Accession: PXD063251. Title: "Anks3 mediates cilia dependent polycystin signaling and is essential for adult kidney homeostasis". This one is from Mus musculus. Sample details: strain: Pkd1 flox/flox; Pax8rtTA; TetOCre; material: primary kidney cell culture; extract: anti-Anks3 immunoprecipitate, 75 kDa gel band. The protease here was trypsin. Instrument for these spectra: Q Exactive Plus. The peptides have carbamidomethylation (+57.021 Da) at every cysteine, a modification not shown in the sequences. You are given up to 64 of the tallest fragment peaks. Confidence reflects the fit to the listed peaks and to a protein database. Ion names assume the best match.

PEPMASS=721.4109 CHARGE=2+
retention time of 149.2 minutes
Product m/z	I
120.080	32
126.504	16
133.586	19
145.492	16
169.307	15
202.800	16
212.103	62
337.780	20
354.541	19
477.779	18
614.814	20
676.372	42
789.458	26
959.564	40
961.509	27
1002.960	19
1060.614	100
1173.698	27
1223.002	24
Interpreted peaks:
676.372: y6
789.458: y7
959.564: y9
1060.614: y10
1173.698: y11
212.103: b2
120.080: imm F
Suggested sequence: NPGLTGILPGSLFR, 90%
Theoretical neutral mass: 1440.8089 Da
Share of listed intensity explained: 59%
Bonds covered: 6 of 13
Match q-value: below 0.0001
From protein: E3 ubiquitin-protein ligase MARCHF7 (Marchf7, Q9WV66)
Precursor neutral mass: 1440.807 Da
Order taken from the database: N1-P2, G6-I7, P9-R14